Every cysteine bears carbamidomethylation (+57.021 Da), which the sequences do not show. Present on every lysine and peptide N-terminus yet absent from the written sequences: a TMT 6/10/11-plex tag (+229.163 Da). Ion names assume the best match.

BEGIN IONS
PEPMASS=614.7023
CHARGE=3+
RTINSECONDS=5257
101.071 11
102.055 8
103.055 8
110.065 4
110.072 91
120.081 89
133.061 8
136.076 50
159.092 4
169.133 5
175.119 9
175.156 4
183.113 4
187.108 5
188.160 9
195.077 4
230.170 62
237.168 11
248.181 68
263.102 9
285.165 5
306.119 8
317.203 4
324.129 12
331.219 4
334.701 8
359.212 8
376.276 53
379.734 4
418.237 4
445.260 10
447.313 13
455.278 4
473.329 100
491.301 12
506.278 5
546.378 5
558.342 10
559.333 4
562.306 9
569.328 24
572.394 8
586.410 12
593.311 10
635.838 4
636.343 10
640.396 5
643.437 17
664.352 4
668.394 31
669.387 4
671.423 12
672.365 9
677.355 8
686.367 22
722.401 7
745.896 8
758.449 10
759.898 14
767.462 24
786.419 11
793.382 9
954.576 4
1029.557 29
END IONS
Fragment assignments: [(101.071, "immonium Q"), (120.081, "immonium F"), (230.170, "whole tag"), (237.168, "y2^2"), (376.276, "y1"), (455.278, "b2"), (473.329, "y2"), (569.328, "b3"), (586.410, "y3"), (640.396, "a4"), (668.394, "b4"), (767.462, "b5"), (1029.557, "b7")]
Putative peptide: PQNVVFDVQIPK
Match confidence: near certain, 99%
Modified residues: only the fixed ones | Chemical formula: C80[13C]8H142N18[15N]2O22 | Monoisotopic mass: 1841.0817 Da | Precursor error: +1.8 ppm | Source protein: Inter-alpha-trypsin inhibitor heavy chain 2 (ITIH2, A0ABI7Y5K4) | Position in protein: 101-112

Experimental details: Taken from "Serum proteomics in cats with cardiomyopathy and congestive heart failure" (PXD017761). The origin of the sample is Felis catus. Conditions of this sample: material: serum. Peptides were generated by digestion with trypsin. The spectra were recorded on Q Exactive.